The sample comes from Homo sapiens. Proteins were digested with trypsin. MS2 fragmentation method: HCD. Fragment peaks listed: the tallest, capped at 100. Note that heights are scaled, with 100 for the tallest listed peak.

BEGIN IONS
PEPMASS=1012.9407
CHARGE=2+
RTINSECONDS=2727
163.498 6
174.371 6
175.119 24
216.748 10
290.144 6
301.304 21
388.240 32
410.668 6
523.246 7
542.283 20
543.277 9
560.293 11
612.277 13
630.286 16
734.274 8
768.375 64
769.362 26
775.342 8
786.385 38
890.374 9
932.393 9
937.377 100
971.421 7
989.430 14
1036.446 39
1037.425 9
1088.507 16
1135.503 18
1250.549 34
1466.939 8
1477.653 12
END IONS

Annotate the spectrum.
937.377 [y8] | 768.375 [y7-H2O] | 1036.446 [y9] | 786.385 [y7] | 1250.549 [y11] | 388.240 [y3] | 769.362 [y7-NH3] | 175.119 [y1] | 542.283 [y5-H2O] | 1135.503 [y10] | 1088.507 [b11] | 989.430 [b10] | 612.277 [PEGDGR internal] | 1477.653 [y13] | 560.293 [y5] | 890.374 [b9] | 775.342 [b8] | 971.421 [b10-H2O]

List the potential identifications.
1. GVSGSC[+57.0215]NIDVVC[+47.9847]PEGDGRR, probability 0.90

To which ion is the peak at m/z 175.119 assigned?
m/z 175.119 = y1; the last residue (R), charge 1+.

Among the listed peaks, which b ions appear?
b8, b9, b10 and b11.

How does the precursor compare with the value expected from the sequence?
The computed m/z is 1012.9417; the error is therefore -0.9 ppm.

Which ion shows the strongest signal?
The annotation at m/z 937.377 is y8, which stands for the last 8 residues (CPEGDGRR), charge 1+.